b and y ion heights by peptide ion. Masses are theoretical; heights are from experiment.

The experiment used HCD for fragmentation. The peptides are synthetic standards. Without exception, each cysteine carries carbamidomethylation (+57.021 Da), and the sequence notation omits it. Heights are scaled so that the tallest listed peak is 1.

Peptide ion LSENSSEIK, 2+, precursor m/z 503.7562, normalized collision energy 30
893.42: 1.000 = y8
806.39: 0.580 = y7
677.35: 0.310 = y6
201.12: 0.240 = b2
563.30: 0.150 = y5
260.20: 0.120 = y2
147.11: 0.090 = y1
476.27: 0.080 = y4
389.24: 0.040 = y3
447.21: 0.030 = y8++
330.17: 0.020 = b3
747.32: 0.020 = b7
444.21: 0.010 = b4
531.24: 0.010 = b5

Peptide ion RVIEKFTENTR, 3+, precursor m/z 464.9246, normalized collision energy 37
620.30: 1.000 = y5
498.30: 0.610 = b4
626.40: 0.480 = b5
519.25: 0.440 = y4
767.37: 0.410 = y6
390.21: 0.290 = y3
369.26: 0.280 = b3
175.12: 0.190 = y1
256.18: 0.130 = b2
387.24: 0.130 = b6++
276.17: 0.070 = y2
895.46: 0.040 = y7
437.76: 0.020 = b7++
773.47: 0.010 = b6
1024.51: 0.010 = y8

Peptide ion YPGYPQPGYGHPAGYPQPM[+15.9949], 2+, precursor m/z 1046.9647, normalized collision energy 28
263.11: 1.000 = y2
915.92: 0.390 = b17++
488.22: 0.320 = y4
481.21: 0.280 = b4
318.14: 0.240 = b3
1217.54: 0.240 = b11
1605.71: 0.240 = b15
706.32: 0.190 = b6
1387.61: 0.190 = y13
1612.72: 0.190 = y15
391.16: 0.160 = y3
876.39: 0.160 = y8
803.37: 0.130 = b7
806.86: 0.120 = y15++
965.43: 0.110 = y18++
1830.82: 0.100 = b17
721.83: 0.070 = b14++
261.12: 0.050 = b2
860.39: 0.050 = b8
1385.63: 0.050 = b13
1442.65: 0.050 = b14
166.05: 0.040 = y1
694.31: 0.040 = y13++
1070.47: 0.040 = y10
651.28: 0.030 = y5
693.32: 0.030 = b13++
888.40: 0.030 = y16++
708.30: 0.020 = y6
916.91: 0.020 = y17++

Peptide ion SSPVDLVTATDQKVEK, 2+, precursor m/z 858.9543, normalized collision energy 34
1019.54: 1.000 = y9
1118.61: 0.530 = y10
918.49: 0.330 = y8
1346.72: 0.300 = y12
847.45: 0.270 = y7
631.38: 0.250 = y5
503.32: 0.230 = y4
1231.69: 0.180 = y11
746.40: 0.140 = y6
147.11: 0.130 = y1
375.22: 0.130 = y3
276.16: 0.120 = y2
599.30: 0.120 = b6
272.12: 0.110 = b3
771.92: 0.100 = y14++
486.22: 0.080 = b5
371.19: 0.050 = b4
673.86: 0.050 = y12++
1445.78: 0.050 = y13
175.07: 0.040 = b2
815.44: 0.040 = y15++
1542.84: 0.040 = y14
698.37: 0.020 = b7
510.27: 0.010 = y9++

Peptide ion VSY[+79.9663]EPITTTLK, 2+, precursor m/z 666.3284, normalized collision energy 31
773.48: 1.000 = y7
563.34: 0.320 = y5
1145.55: 0.300 = y9
902.52: 0.250 = y8
616.79: 0.230 = y10++
1232.58: 0.190 = y10
187.11: 0.160 = b2
559.18: 0.150 = b4
430.14: 0.140 = b3
462.29: 0.110 = y4
361.24: 0.070 = y3
147.11: 0.060 = y1
676.42: 0.060 = y6
260.20: 0.050 = y2
387.24: 0.050 = y7++
656.23: 0.030 = b5
769.32: 0.030 = b6

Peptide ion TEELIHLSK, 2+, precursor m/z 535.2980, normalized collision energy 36
231.10: 1.000 = b2
484.29: 0.830 = y4
839.50: 0.630 = y7
360.14: 0.450 = b3
597.37: 0.390 = y5
347.23: 0.350 = y3
234.14: 0.340 = y2
710.46: 0.340 = y6
147.11: 0.190 = y1
473.22: 0.140 = b4
968.54: 0.100 = y8
723.37: 0.070 = b6
586.31: 0.050 = b5
355.73: 0.020 = y6++
836.45: 0.020 = b7